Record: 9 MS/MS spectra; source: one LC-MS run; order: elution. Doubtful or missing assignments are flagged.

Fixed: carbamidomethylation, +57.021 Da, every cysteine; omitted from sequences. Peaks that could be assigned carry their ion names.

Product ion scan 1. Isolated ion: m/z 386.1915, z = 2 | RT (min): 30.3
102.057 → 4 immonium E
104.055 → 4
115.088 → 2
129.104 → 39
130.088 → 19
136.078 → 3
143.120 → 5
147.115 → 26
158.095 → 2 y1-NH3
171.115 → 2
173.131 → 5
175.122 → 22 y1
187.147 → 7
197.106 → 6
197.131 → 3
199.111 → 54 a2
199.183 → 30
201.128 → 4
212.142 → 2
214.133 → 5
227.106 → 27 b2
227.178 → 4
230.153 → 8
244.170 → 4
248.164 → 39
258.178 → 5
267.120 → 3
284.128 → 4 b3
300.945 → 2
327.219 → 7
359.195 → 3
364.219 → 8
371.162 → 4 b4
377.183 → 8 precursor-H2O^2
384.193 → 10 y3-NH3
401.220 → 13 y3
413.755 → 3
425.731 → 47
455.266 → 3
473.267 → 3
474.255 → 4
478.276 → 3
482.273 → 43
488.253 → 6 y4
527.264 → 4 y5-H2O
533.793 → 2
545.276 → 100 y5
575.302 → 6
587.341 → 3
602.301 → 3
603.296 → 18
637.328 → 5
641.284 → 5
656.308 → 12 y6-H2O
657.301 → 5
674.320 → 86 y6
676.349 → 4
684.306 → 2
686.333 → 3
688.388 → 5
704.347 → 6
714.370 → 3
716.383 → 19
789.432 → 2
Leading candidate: PEGSPER
Est. probability: 99%
Precursor error: +16.3 ppm | Explained intensity: 44% | Backbone bonds with an ion: 5 of 6 | Measured neutral mass: 770.368 Da | Peptide ends: one end was not made by the enzyme

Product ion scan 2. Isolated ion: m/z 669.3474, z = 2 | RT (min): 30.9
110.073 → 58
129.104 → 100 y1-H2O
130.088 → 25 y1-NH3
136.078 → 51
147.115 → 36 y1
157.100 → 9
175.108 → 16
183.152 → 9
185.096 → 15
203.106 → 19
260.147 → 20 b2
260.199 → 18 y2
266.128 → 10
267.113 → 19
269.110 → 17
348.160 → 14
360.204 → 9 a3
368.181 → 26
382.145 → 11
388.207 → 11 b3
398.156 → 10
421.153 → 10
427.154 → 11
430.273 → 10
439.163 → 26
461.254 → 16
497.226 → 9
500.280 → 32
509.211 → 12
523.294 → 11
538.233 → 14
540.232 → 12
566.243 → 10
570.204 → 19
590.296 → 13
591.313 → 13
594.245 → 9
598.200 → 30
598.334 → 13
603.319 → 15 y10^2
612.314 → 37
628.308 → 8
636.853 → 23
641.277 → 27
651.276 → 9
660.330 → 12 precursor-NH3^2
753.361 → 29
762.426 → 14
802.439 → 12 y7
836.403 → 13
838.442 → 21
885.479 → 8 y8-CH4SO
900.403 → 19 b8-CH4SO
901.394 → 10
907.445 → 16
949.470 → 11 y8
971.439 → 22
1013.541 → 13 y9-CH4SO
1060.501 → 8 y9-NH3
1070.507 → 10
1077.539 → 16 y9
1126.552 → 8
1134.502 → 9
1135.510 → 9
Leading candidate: MKQM[+15.9949]DANEIIK picked at isotope +1
Est. probability: 99%
Explained intensity: 29% | Backbone bonds with an ion: 6 of 10 | Measured neutral mass: 1336.680 Da (M+1 peak)

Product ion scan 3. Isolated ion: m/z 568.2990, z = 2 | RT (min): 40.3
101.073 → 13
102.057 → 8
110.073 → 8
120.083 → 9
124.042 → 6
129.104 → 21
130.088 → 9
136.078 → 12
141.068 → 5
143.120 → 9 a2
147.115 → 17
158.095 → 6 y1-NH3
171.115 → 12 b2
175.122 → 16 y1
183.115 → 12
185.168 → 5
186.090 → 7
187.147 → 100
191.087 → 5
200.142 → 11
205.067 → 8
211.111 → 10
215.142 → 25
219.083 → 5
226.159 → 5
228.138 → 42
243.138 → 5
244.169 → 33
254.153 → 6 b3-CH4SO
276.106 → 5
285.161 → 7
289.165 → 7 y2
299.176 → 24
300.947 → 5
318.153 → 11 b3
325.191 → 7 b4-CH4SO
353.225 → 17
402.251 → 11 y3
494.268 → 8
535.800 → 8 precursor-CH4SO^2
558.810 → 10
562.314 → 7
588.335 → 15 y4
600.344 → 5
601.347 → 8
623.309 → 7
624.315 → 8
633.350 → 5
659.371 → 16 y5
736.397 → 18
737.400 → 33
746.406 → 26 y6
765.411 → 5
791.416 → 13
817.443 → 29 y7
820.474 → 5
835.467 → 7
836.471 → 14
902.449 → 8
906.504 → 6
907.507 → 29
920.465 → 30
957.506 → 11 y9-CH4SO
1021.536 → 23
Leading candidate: IGM[+15.9949]ASAWINR picked at isotope +1
Est. probability: 99%
Explained intensity: 22% | Backbone bonds with an ion: 8 of 9 | Measured neutral mass: 1134.583 Da (M+1 peak)

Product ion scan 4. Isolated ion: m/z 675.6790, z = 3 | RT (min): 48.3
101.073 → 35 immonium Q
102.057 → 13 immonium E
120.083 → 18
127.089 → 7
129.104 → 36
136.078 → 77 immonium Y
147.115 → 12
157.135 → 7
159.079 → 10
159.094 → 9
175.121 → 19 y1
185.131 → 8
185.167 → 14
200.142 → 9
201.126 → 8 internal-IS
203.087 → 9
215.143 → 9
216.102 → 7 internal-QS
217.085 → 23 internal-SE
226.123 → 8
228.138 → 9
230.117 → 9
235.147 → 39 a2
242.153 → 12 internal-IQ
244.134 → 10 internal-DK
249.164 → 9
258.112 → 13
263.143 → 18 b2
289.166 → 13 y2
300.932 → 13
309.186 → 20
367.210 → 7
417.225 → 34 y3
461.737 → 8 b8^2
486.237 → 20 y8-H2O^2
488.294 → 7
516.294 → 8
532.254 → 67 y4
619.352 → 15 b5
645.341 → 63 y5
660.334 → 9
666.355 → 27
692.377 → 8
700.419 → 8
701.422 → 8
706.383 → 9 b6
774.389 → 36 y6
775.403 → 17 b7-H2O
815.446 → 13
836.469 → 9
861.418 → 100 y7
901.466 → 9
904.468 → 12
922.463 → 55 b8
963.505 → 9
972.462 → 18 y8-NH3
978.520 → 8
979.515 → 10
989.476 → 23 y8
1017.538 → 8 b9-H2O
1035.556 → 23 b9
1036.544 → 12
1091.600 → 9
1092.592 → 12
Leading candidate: VYDKISSEIQSEIDQNR picked at isotope +1
Est. probability: 99%
Explained intensity: 65% | Backbone bonds with an ion: 12 of 16 | Measured neutral mass: 2024.015 Da (M+1 peak)

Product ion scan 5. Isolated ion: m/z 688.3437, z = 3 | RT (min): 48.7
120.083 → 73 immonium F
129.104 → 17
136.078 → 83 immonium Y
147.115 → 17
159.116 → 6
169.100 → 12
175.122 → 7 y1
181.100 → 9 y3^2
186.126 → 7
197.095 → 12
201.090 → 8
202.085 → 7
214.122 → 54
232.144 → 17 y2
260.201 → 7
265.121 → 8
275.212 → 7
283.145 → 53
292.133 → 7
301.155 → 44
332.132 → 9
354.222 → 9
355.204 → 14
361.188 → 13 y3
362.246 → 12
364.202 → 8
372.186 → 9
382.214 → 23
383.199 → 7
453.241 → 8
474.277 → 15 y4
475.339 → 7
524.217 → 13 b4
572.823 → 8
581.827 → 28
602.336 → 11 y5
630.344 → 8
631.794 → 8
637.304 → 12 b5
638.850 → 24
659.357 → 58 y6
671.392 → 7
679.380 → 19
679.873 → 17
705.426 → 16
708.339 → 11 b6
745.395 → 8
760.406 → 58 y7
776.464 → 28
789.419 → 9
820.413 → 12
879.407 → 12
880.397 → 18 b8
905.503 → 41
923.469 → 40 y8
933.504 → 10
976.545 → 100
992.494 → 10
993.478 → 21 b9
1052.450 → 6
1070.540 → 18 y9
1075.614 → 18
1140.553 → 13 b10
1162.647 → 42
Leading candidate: EEHQIAN[+0.9840]GLFYTGQLEGR
Est. probability: 95%
Precursor error: +16.3 ppm | Explained intensity: 38% | Backbone bonds with an ion: 13 of 17 | Measured neutral mass: 2062.009 Da

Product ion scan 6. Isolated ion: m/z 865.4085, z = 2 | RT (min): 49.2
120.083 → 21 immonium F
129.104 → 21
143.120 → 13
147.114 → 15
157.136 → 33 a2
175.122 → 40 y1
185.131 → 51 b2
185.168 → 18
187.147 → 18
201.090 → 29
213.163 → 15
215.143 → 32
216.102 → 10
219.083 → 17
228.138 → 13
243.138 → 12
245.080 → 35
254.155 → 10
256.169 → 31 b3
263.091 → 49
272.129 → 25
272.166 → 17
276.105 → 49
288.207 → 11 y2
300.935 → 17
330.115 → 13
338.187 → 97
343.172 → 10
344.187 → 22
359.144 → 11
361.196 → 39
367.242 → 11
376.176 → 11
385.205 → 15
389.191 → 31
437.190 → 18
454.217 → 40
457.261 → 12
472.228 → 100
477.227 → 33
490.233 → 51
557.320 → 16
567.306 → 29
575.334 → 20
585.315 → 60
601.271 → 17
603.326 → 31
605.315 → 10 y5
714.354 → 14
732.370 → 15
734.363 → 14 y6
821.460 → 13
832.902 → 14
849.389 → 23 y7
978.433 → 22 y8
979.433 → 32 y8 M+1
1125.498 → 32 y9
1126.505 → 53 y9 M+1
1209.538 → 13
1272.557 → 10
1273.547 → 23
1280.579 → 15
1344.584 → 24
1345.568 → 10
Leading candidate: ALAEAM[+15.9949]FEDEDAMIR picked at isotope +2
Est. probability: 90%
Explained intensity: 23% | Backbone bonds with an ion: 9 of 14 | Measured neutral mass: 1728.802 Da (M+2 peak)

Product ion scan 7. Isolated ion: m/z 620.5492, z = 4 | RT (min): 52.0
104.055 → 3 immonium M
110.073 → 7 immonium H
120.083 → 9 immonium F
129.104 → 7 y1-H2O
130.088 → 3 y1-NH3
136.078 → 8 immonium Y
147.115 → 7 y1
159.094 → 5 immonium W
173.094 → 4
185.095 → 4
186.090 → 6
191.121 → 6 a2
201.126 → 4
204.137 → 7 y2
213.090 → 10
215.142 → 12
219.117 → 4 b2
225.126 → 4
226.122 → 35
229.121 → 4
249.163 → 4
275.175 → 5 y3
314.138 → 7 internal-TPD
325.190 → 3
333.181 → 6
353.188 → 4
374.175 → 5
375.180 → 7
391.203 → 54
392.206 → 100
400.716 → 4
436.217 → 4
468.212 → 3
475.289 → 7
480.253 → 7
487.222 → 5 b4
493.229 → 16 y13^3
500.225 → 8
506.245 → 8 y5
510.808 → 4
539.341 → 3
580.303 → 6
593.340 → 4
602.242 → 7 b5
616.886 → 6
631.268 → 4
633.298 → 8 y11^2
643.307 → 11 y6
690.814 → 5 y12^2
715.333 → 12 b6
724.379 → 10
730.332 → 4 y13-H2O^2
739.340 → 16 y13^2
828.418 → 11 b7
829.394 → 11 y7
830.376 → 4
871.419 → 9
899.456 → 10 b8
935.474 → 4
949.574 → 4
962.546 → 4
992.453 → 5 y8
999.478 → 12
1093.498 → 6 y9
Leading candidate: AFMHDLLATPDTATYWHCAAGK picked at isotope +2
Est. probability: 99%
Explained intensity: 36% | Backbone bonds with an ion: 17 of 21 | Measured neutral mass: 2478.168 Da (M+2 peak)

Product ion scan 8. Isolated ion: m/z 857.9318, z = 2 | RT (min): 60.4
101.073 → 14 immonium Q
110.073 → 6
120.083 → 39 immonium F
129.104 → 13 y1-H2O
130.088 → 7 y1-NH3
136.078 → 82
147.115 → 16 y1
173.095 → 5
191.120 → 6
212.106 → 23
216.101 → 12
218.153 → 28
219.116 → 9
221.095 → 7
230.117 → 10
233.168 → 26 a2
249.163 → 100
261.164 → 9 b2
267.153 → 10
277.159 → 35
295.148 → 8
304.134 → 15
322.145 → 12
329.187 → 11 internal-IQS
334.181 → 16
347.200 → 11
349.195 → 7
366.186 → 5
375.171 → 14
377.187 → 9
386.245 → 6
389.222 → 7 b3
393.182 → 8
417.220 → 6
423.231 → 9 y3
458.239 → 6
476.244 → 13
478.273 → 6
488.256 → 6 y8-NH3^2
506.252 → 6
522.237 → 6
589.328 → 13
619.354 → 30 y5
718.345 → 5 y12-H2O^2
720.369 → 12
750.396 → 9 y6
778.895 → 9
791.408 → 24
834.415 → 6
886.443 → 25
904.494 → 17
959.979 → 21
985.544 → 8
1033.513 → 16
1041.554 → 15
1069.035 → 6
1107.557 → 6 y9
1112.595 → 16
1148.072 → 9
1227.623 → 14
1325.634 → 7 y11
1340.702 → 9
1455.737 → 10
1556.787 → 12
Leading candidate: FIQSMDELMPVFEK picked at isotope +1
Est. probability: 95%
Explained intensity: 23% | Backbone bonds with an ion: 7 of 13 | Measured neutral mass: 1713.849 Da (M+1 peak)

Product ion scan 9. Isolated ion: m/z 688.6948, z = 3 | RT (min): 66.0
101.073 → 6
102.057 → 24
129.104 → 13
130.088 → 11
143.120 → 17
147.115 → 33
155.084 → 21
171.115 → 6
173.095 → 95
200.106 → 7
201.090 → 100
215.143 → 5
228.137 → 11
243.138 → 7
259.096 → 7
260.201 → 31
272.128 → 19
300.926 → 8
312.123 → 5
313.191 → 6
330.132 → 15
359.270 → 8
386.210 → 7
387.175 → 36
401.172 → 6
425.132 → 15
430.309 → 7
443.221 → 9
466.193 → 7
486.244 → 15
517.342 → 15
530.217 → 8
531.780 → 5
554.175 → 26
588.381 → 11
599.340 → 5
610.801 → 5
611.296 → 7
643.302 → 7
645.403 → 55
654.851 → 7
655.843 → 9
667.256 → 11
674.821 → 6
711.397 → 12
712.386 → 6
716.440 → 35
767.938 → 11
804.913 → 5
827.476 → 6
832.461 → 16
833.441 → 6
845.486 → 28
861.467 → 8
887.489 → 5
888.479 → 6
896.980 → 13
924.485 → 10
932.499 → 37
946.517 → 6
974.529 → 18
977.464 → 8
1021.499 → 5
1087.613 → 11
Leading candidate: not identified
Measured neutral mass: 2063.063 Da

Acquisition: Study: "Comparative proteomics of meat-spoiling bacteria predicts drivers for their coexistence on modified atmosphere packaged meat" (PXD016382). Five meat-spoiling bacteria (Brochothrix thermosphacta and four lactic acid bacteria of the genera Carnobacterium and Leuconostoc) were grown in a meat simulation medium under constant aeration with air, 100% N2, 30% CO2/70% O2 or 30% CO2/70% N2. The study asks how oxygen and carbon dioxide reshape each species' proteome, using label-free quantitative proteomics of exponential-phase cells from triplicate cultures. Conditions of this sample: material: bacterial cells; medium: meat simulation medium; time: exponential growth phase. Enzyme: trypsin. Mass spectrometer Q Exactive HF-X, fragmentation HCD.